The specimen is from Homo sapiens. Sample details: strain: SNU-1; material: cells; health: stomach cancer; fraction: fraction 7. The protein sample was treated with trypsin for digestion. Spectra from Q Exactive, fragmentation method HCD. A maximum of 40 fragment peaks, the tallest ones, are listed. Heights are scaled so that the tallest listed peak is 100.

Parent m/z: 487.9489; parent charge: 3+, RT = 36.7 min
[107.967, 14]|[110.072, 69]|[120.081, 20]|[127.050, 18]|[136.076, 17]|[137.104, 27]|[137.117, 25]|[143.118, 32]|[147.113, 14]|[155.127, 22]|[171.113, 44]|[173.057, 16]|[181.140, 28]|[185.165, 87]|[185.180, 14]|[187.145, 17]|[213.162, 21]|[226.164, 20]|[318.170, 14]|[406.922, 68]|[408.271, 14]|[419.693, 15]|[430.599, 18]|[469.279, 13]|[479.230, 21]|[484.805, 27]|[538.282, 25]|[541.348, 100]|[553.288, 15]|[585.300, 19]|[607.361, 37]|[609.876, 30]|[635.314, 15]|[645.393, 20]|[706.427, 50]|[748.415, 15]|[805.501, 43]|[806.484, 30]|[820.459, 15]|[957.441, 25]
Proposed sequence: GDAHLR[Label:13C(6)]PTSLVQR[Label:13C(6)] (firm)
Elemental formula: C49[13C]12H104N22O19 | Calculated monoisotopic mass: 1460.8251 Da | Precursor mass error: -0.1 ppm | Matched intensity: 37% | Bond coverage: 7 of 12 | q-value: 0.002 | Source protein: 182 kDa tankyrase-1-binding protein (TNKS1BP1, Q9C0C2) | Protein positions: 414-426 | Species: Homo sapiens | Neutral mass: 1460.825 Da | Order taken from the database: G1-D2, P7-L10, V11-Q12
Fragment assignments:
  110.07 imm. H
  173.06 b2
  181.14 y1
  406.92 y10^3
  408.27 y3
  430.60 y11^3
  484.81 y8^2
  541.35 y9^2
  609.88 y10^2
  645.39 y11^2
  806.48 y7